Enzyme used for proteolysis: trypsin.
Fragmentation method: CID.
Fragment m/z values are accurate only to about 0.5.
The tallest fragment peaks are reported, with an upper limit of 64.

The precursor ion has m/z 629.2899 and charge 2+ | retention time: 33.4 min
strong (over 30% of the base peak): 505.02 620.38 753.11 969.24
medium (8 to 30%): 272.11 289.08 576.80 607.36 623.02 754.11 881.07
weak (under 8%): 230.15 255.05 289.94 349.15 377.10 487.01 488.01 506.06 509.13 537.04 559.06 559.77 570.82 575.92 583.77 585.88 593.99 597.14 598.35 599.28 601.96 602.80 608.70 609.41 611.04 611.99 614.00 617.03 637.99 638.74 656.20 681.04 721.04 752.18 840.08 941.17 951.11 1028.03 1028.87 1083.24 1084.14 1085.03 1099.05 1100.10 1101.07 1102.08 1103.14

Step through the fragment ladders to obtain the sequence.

Precursor record: m/z 629.2899 | charge 2+ | neutral mass 1256.565 Da.

y series, read from the C-terminus, beginning at water plus a proton (19.018):
y2 289.08: +270.06 = a mass that would fit N + R
y4 505.02: +215.94 = a mass that would fit D + T, or E + S
y6 721.04: +216.02 = a mass that would fit D + T, or E + S
y7 881.07: +160.03 = C(+57.02)
From the last y ion up to MH+: 376.50 = F with the terminal +229.16

The b series goes from the N-terminus, and its starting value is a proton (1.007):
b1 377.10: +376.09 = F with the terminal +229.16
b2 537.04: +159.94 = C(+57.02)
b3 637.99: +100.95 = T
b4 753.11: +115.12 = D
b5 840.08: +86.97 = S
b6 969.24: +129.16 = E
b7 1083.24: +114.00 = N
Between the last b ion and the whole peptide (MH+ - H2O): 156.32 = R

The match is the peptide (tmt)-FC(cam)TDSENR. Its calculated mass is 1256.566 Da.

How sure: firm, 99%
Ion assignments: 753.11 b4+, 505.02 y4+, 969.24 b6+, 620.38 p-H2O++, 289.08 y2+, 754.11 b4+ iso1, 881.07 y7+, 272.11 y2-NH3+, 1083.24 b7+, 506.06 y4+ iso1, 377.10 b1+, 840.08 b5+, 941.17 a6+, 537.04 b2+, 951.11 b6-H2O+, 721.04 y6+, 488.01 y4-NH3+, 349.15 a1+, 637.99 b3+, 1084.14 b7+ iso1